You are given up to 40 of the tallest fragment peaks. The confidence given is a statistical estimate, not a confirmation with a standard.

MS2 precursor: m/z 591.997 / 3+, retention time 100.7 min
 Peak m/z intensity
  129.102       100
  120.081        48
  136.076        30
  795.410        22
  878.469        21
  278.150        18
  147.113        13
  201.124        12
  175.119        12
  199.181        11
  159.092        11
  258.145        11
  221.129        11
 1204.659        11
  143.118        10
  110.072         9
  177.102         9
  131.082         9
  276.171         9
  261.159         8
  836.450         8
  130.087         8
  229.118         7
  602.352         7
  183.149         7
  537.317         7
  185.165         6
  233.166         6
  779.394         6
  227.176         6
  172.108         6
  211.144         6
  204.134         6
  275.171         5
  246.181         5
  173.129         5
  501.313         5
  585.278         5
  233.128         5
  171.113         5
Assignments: 147.113 = y1 +K, 246.181 = y2 +V, 602.352 = y5 +LQD, 836.450 = y7 +SF, 1204.659 = y11, 130.087 = y1-NH3, 129.102 = a1, 258.145 = a2, 173.129 = internal SL-CO, 201.124 = internal SL, 233.166 = internal FL-CO, 261.159 = internal FL, 120.081 = imm. F
Leading candidate: [Carbamidomethyl]-VEGVKPSLASFLQDVK
Match confidence: very weak, 25%
Other candidates: VEGVK[Carbamidomethyl]PSLASFLQDVK (very weak, 5%); another sequence or form (moderate, 70%)
The doubt is over which residue is modified.
Measured neutral mass: 1772.969 Da

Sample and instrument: Biological source: Tenebrio molitor. The study profiles the proteomes of adult yellow mealworm gonads to follow reproductive ageing. Ovaries and testes were taken from one eclosion cohort at 1, 20 and 50 days after eclosion: newly emerged adults, peak oviposition and post-peak. Recorded for this sample: material: ovary; time: 1 days post-eclosion. Proteins were cut into peptides with trypsin. The fragmentation method was HCD, and the measurements were made on Q Exactive HF.